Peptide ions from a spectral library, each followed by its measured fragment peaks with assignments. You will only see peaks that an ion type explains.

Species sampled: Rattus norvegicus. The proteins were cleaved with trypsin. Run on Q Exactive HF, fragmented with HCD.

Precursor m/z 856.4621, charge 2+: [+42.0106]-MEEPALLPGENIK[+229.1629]
102.055 8 E immonium
104.053 5 M immonium
174.059 12 b1
230.171 37 tag ion
282.181 32 int PAL
303.101 13 b2
357.179 5 int ENI
376.276 49 y1
395.265 6 int PALL
432.145 25 b3
443.762 6 y6^2
489.360 7 y2
529.194 10 b4
600.231 21 b5
847.945 6 precursor-17^2
886.522 100 y6
999.605 15 y7
Assignment confidence: 99%

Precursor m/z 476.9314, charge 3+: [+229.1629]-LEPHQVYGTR
101.072 6 Q immonium
102.056 5 E immonium
110.072 100 H immonium
112.087 6 R-17 immonium
136.076 11 Y immonium
158.093 10 y1-17
175.119 64 y1
230.171 36 tag ion
259.140 7 y2-17
343.254 5 b1
408.740 4 b5-18^2
417.740 4 b5^2
467.278 5 b6^2
472.302 11 b2
496.252 6 y4
595.323 8 y5
706.362 17 y6-17
723.380 9 y6
Assignment confidence: 98%

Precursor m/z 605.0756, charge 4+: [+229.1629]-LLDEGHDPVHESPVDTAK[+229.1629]
102.055 14 E immonium
110.072 69 H immonium
199.073 8 int ES-18
217.084 8 int ES
230.170 52 tag ion
312.158 15 int DPV
343.257 8 b1
376.276 100 y1
430.263 11 y6^2
447.314 61 y2
447.753 8 b6^2
505.261 35 b7^2
520.261 21 b12^3
548.362 50 y3
550.265 10 int PVHES
552.613 15 b13^3
553.796 10 b8^2
571.366 36 b3
603.322 27 b9^2
645.382 10 y4-18
663.389 82 y4
671.851 21 b10^2
700.415 12 b4
736.368 26 b11^2
757.430 19 b5
770.888 19 b12-18^2
779.891 18 b12^2
859.521 16 y6
1009.523 20 b7
1205.658 9 b9
Assignment confidence: 99%

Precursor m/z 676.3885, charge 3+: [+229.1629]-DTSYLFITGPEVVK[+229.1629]
120.081 80 F immonium
136.076 3 Y immonium
155.081 10 int GP
199.108 13 int PE-28
227.103 29 int PE
230.170 16 tag ion
233.165 6 int LF-28
256.130 3 int TGP
261.162 5 int LF
284.123 19 int GPE
326.172 12 int PEV
345.200 10 b1
376.276 63 y1
383.194 6 int GPEV
385.173 5 int TGPE
391.752 3 y5-18^2
400.757 18 y5^2
475.345 77 y2
533.277 9 b3
574.413 48 y3
668.347 6 a4
678.335 5 b4-18
696.342 55 b4
703.460 18 y4
781.430 8 a5
800.509 50 y5
809.425 100 b5
857.531 32 y6
928.501 10 a6
956.495 88 b6
958.583 26 y7
1069.576 17 b7
1152.625 3 b8-18
1170.624 6 b8
1227.647 4 b9
Assignment confidence: 99%

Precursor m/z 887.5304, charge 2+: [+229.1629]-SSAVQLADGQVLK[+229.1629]
230.170 92 tag ion
317.203 24 b1
376.276 100 y1
404.233 19 b2
447.279 10 a3
475.273 52 b3
489.360 51 y2
546.346 10 a4
574.341 69 b4
702.399 67 b5
773.510 100 y5
815.486 43 b6
878.526 29 precursor-18^2
879.024 53 precursor-17^2
959.576 46 y7
1001.547 73 b8
1072.657 30 y8
1183.695 9 y9-17
1186.627 18 b10
1200.717 26 y9
1285.697 18 b11
1299.794 14 y10
1398.773 21 b12
1457.851 9 y12
Assignment confidence: 99%